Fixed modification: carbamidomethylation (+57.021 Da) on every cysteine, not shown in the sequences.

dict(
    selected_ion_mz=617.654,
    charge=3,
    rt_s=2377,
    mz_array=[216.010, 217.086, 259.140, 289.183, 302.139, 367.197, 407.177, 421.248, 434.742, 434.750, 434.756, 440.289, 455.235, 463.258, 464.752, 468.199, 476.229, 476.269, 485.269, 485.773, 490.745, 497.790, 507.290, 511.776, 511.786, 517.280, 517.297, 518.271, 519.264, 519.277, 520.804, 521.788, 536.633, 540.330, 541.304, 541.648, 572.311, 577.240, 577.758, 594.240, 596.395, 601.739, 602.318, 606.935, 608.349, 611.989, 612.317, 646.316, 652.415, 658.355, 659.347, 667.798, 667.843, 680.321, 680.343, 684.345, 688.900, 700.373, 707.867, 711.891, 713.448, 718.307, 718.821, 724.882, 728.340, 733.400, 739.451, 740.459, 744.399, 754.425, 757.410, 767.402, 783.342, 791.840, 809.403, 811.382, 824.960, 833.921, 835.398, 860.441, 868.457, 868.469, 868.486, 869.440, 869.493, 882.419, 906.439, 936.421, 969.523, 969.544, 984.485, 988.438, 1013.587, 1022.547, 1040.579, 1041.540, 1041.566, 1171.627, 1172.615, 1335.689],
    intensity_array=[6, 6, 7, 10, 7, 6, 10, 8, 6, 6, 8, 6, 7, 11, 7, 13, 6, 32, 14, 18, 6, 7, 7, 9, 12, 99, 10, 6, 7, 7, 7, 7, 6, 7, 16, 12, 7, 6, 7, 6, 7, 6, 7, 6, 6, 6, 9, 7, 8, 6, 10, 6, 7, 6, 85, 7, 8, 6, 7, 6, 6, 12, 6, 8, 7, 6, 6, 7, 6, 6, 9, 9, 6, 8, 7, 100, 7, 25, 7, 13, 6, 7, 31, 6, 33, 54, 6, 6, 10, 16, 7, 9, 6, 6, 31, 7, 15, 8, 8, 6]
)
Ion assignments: 811.382 = y7; 517.280 = y5; 680.343 = y6; 882.419 = y8; 869.493 = b8 13C; 476.269 = b9-H2O²⁺; 868.486 = b8; 1040.579 = b10; 833.921 = y15²⁺; 969.544 = b9; 485.269 = b9²⁺; 860.441 = y16-H2O²⁺; 511.786 = b10-H2O²⁺; 289.183 = y3; 1171.627 = b11; 652.415 = b6; 667.843 = b12²⁺; 259.140 = y5²⁺; 707.867 = b13-NH3²⁺; 434.750 = b8²⁺; 739.451 = b7; 869.440 = y16²⁺; 611.989 = precursor-NH3³⁺; 1022.547 = b10-H2O
Possible sequences:
1) LALRPTSETAMYPMAAK: 0.99
Modified residues: none
Share of listed intensity explained: 52%
Cleavages seen: 10 of 16
Neutral mass: 1849.940 Da
Order not fixed by the main ion series: L3-T6, P13-M14, A15-K17

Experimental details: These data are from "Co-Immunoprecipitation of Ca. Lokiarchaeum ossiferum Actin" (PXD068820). In terms of species, the sample is from Candidatus Lokiarchaeum ossiferum. Recorded for this sample: material: formaldehyde-crosslinked cell lysate; treatment: anti-Lokiactin antibody pull-down; extract: immunoprecipitation, on-bead digest. Enzymatic digestion was performed using trypsin. Instrument: timsTOF HT.